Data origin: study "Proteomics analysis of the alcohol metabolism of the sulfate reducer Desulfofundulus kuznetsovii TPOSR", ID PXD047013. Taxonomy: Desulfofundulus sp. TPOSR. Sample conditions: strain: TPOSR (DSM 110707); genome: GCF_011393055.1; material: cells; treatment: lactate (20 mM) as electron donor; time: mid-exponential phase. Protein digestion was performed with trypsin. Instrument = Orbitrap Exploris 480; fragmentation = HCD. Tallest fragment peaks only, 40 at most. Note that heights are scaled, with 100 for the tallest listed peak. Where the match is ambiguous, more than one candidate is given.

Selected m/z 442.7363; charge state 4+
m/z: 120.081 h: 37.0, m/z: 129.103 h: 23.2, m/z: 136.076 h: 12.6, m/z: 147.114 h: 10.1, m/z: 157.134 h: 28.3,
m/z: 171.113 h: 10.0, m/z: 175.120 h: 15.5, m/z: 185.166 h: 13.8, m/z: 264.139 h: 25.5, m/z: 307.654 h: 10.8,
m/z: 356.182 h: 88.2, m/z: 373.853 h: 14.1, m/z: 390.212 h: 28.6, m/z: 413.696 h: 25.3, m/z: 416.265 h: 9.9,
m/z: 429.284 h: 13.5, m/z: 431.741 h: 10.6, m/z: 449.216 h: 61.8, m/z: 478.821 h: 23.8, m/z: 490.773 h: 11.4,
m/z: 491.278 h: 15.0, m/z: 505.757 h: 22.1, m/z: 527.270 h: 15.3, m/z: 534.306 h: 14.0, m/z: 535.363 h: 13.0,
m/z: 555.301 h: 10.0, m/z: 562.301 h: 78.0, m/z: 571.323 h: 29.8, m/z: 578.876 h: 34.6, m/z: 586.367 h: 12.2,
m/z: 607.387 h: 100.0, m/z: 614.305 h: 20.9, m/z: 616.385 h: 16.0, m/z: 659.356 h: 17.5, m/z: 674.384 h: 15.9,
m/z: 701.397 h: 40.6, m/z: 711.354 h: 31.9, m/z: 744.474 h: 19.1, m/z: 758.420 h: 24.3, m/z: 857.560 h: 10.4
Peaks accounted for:
m/z 175.120: y_1+ +R
m/z 390.212: y_4+ +GTG
m/z 527.270: y_5+ +H
m/z 264.139: y_5++
m/z 614.305: y_6+ +S
m/z 307.654: y_6++
m/z 711.354: y_7+ +P
m/z 356.182: y_7++
m/z 413.696: y_8++ +D
m/z 505.757: y_10++ +IA
m/z 449.216: b_4+
m/z 562.301: b_5+ +L
m/z 659.356: b_6+ +P
m/z 758.420: b_7+ +V
m/z 534.306: a_5+
Proposed peptides:
1) [-18.0106]-ELSHLPVIADPSHGTGR, probability 65%
Measured neutral mass: 1766.916 Da